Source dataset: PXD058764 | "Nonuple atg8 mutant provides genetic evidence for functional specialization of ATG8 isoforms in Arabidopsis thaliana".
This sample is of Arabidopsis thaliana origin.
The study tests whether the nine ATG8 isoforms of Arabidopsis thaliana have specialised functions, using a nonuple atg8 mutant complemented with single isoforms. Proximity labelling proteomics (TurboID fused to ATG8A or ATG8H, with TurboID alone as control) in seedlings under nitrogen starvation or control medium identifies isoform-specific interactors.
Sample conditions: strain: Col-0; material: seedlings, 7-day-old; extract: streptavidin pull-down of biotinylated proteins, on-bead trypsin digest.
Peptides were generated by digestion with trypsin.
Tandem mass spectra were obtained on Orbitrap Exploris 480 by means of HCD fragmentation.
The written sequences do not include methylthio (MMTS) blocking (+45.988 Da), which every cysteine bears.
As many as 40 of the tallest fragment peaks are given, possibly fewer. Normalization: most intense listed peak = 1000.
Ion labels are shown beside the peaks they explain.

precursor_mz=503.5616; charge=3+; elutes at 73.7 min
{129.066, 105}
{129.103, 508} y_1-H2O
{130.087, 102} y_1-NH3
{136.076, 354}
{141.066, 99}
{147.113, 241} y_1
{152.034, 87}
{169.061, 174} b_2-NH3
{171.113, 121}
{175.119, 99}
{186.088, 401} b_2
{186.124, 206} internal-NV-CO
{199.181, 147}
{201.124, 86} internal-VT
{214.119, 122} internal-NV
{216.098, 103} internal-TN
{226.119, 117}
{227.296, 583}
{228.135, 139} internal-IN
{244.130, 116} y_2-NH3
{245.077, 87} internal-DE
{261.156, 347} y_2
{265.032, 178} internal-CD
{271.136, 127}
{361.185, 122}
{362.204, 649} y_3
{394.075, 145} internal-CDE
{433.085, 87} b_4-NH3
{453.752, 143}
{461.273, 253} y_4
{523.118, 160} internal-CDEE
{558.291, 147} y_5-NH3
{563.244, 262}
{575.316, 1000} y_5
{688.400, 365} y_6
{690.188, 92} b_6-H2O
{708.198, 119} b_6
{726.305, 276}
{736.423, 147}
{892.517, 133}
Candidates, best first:
1. GQCDEELINVTNK - confident, 99%
Modified residues: only the fixed ones; Monoisotopic mass: 1507.6647 Da; Mass error: -1.1 ppm; Share of listed intensity explained: 67%; Backbone bonds with an ion: 8 of 12; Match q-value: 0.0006